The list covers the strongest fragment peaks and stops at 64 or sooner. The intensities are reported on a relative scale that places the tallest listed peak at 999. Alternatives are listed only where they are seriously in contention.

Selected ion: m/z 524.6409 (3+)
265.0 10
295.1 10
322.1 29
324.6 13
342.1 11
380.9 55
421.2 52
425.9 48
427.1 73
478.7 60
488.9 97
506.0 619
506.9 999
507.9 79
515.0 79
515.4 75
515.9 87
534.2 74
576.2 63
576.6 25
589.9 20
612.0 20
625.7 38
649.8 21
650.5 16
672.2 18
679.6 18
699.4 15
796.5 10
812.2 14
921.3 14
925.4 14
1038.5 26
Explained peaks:
322.1: y(2)+ +FR
421.2: y(3)+ +V
534.2: y(4)+ +L
380.9: y(6)++ +LL
925.4: b(7)+
1038.5: b(8)+ +L
576.2: b(9)++ +L
625.7: b(10)++ +V
Match: FWHLVELLLVFR
Probability: 0.90
Modifications: none | Monoisotopic mass: 1570.9024 Da | Mass error: -1.0 ppm | Matched intensity: 12% | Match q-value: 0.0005 | Protein: Nucleoporin NUP84 (NUP84, P52891) | Location: 74-85 | Residues whose order the peaks leave open: F1-E6, F11-R12

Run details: The sample analysed here came from Saccharomyces cerevisiae. Conditions of this sample: material: Rad3-protein A immunoprecipitate (TFIIH) from whole-cell extract; medium: CSM minus leucine; extract: IgG pull-down, TEV elution, trypsin digest. Digestion protease: trypsin. These spectra were measured on Orbitrap Eclipse. Fragment m/z values are accurate only to about 0.5.